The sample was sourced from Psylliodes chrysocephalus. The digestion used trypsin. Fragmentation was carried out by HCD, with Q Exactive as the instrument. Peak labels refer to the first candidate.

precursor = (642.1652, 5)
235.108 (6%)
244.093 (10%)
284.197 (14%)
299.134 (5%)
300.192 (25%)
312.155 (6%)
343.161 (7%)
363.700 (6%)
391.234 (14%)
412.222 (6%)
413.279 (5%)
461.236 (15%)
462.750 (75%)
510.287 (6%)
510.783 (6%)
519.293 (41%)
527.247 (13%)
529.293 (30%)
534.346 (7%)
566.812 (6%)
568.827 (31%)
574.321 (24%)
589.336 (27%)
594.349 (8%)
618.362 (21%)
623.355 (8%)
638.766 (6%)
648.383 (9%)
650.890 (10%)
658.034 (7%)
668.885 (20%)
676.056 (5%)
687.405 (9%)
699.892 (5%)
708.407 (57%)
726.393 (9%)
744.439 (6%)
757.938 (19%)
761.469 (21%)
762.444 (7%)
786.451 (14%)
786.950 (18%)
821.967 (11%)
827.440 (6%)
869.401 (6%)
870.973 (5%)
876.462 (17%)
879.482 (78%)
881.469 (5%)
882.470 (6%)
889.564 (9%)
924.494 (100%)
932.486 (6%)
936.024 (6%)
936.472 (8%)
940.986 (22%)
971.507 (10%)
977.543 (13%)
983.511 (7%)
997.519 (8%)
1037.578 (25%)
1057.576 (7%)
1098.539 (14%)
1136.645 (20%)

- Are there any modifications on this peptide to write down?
  No modifications to list.

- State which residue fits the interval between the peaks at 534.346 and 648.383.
  The gap equals 114.037 and corresponds to asparagine (N), which has a residue mass of 114.043.

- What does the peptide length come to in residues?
  It contains 30 residues.

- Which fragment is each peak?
  y3 = 391.234, y5 = 589.336, y6 = 726.393, y6++ = 363.700, y7 = 827.440, y8 = 924.494, y8++ = 462.750, y9 = 1037.578, y9++ = 519.293, y10 = 1136.645, y10++ = 568.827, y11++ = 618.362, y12++ = 668.885, b3 = 284.197, b5 = 534.346, b6 = 648.383, b7 = 761.469, b8 = 889.564, b11++ = 594.349, b12++ = 650.890, b13++ = 708.407, b14++ = 757.938, b15++ = 786.451, b16++ = 821.967, b17++ = 879.482, b18++ = 936.024, b19+++ = 658.034, y9-H2O++ = 510.287, y9-NH3++ = 510.783, b7-NH3 = 744.439, b13-NH3++ = 699.892, b17-NH3++ = 870.973, b19-H2O++ = 977.543, precursor-NH3^5 = 638.766, internal GAD = 244.093, internal PSN = 299.134, internal TVV = 300.192, internal NID = 343.161, internal PSNI = 412.222, internal LTVV = 413.279, internal PSNID = 527.247, b15++ 13C = 786.950

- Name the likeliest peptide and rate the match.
  GLILHNIKPSNIDVGADLTVVLPTHPTPFK
ID confidence: 0.99